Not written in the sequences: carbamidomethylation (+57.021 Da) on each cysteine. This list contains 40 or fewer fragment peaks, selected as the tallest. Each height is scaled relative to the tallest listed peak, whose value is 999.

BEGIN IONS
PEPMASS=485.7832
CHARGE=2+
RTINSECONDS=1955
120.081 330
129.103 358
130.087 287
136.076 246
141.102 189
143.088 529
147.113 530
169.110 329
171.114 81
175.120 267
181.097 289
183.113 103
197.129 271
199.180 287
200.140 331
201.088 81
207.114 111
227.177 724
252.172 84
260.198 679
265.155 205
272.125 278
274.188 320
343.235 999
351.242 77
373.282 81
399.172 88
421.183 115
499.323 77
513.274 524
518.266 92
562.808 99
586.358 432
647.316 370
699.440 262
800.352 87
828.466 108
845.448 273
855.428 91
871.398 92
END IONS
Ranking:
1. AAELSGVPVK [secure]
Elemental formula: C43H75N11O14
Theoretical neutral mass: 969.5495 Da
Bonds covered: 5 of 9
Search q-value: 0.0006
Protein match: Ribose ABC transporter, permease protein (rbsC-3, Q578Y1)
Location: 230-239
Protein's organism: Brucella abortus
Neutral mass: 969.552 Da
Stretches of unproven order: A1-E3, G6-V7, P8-V9
Matched peaks:
* 343.235 = y3
* 147.113 = y1
* 586.358 = y6
* 129.103 = y1-H2O
* 130.087 = y1-NH3
* 272.125 = b3
* 699.440 = y7
* 499.323 = y5

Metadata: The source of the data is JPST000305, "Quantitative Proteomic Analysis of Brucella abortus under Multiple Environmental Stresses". The sample was sourced from Brucella abortus. The enzyme used for digestion was trypsin. The data come from Q Exactive.